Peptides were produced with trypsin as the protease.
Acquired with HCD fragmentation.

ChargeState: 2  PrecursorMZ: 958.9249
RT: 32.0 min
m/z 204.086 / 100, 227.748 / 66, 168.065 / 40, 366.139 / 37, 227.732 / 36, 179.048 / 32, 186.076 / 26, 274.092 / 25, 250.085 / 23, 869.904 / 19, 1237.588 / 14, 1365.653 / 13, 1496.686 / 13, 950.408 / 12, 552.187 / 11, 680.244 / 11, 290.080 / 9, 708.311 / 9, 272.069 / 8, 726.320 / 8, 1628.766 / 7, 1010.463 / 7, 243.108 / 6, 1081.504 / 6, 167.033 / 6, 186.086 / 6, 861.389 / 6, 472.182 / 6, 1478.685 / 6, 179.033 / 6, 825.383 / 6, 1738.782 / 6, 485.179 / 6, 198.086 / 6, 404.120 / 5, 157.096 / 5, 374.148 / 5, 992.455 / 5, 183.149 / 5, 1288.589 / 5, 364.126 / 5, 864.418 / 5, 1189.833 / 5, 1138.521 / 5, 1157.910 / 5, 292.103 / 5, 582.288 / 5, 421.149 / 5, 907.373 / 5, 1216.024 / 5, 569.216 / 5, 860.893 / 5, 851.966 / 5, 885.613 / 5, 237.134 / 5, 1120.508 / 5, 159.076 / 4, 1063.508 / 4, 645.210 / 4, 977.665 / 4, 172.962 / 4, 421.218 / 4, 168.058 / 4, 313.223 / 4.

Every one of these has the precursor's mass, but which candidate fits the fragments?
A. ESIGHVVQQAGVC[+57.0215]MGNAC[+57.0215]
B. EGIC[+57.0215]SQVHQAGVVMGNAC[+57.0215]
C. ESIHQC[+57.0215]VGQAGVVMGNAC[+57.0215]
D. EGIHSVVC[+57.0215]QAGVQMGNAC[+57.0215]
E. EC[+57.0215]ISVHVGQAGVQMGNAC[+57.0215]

EC[+57.0215]ISVHVGQAGVQMGNAC[+57.0215], choice E. Matched b and y ions: 9 for A, 9 for B, 9 for C, 15 for D and 18 for E.

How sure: 99%
Fragment annotation:
y1	179.048
y2	250.085
b17++	869.904
b12	1237.588
b13	1365.653
b14	1496.686
p-NH3++	950.408
y5	552.187
y6	680.244
b2	290.080
b6-H2O	708.311
b2-H2O	272.069
b6	726.320
b9	1010.463
int. GNA	243.108
b10	1081.504
b17-NH3++	861.389
b4-H2O	472.182
b14-H2O	1478.685
b7	825.383
b17	1738.782
y4-NH3	404.120
int. MGNA	374.148
b9-H2O	992.455
y3	364.126
b11	1138.521
y4	421.149
y9	907.373
b17-H2O++	860.893
b11-H2O	1120.508
b10-H2O	1063.508